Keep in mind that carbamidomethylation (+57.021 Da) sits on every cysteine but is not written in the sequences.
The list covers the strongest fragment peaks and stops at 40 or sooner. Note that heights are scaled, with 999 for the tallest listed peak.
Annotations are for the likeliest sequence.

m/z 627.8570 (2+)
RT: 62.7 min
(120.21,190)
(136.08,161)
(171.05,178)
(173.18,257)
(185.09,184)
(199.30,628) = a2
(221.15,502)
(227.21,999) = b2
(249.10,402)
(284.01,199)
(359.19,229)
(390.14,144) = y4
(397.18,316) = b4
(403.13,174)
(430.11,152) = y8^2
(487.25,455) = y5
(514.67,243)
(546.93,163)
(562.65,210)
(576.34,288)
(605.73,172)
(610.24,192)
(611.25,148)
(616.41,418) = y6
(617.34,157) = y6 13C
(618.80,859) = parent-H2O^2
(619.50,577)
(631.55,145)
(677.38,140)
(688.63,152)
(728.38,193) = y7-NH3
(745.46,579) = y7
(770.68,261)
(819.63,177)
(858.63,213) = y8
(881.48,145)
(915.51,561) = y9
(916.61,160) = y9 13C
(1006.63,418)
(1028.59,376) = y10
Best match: LILGLEEPSAGR - confident
PTMs: none
Formula: C55H95N15O18
Calculated mass: 1253.6980 Da
Intensity explained: 51%

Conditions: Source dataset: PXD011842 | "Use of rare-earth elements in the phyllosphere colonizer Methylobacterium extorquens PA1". The biological material was derived from Methylorubrum extorquens PA1. Sample conditions: strain: PA1; material: bacterial cells; setting: in planta (Arabidopsis thaliana phyllosphere). Proteins were cut into peptides with trypsin. MS instrument: Orbitrap Fusion | fragmentation: HCD. Fragment masses are of low resolution, good to about 0.5 m/z.